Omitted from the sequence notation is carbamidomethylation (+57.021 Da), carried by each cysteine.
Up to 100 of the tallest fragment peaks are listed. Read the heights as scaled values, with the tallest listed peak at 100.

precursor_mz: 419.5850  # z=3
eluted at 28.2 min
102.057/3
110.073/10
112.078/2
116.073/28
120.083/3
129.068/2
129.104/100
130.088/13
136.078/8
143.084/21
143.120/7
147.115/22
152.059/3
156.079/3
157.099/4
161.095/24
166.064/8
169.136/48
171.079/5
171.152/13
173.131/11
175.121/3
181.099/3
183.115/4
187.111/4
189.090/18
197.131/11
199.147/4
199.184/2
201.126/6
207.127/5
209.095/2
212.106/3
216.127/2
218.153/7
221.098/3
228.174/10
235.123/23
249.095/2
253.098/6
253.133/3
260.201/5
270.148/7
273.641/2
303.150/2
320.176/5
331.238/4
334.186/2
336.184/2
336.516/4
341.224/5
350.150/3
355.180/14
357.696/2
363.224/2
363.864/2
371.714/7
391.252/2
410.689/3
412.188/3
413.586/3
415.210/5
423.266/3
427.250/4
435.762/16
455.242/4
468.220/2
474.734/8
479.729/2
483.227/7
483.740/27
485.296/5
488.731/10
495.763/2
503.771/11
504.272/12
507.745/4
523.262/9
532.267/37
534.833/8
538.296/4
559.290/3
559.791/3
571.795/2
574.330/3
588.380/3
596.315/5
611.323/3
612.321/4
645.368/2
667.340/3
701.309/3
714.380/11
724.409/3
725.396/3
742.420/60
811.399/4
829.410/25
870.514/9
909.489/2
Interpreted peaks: y1 147.115 | y2 260.201 | y3 331.238 | y5 574.330 | y6 645.368 | y7 742.420 | y7^2 371.714 | y8 870.514 | y8^2 435.762 | y9^2 485.296 | y10^2 534.833 | b2 189.090 | y1-H2O 129.104 | y1-NH3 130.088 | y7-H2O 724.409 | y7-NH3 725.396 | y8-NH3^2 427.250 | b2-H2O 171.079 | b3-H2O 270.148 | b9-NH3 909.489 | b9-NH3^2 455.242 | a2 161.095 | precursor-H2O^3 413.586 | internal PANE 412.188 | internal PANEA 483.227 | internal PANEAI 596.315 | imm. E 102.057
Candidate: STVVKPANEAIK
Chance of being right: 0.99
Chemical formula: C55H97N15O18
Bonds covered: 9 of 11
Protein match: Large ribosomal subunit protein uL30 (rpmD, A0A2R7ZU34)
Protein positions: 33-44
Organism: Carnobacterium divergens
Measured neutral mass: 1255.733 Da
Termini: one end was not made by the enzyme

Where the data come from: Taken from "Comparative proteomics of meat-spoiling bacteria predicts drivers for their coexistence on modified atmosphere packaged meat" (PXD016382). Sample details: material: bacterial cells; medium: meat simulation medium; time: exponential growth phase. The peptides come from proteins digested with trypsin. Acquisition: HCD on Q Exactive HF-X.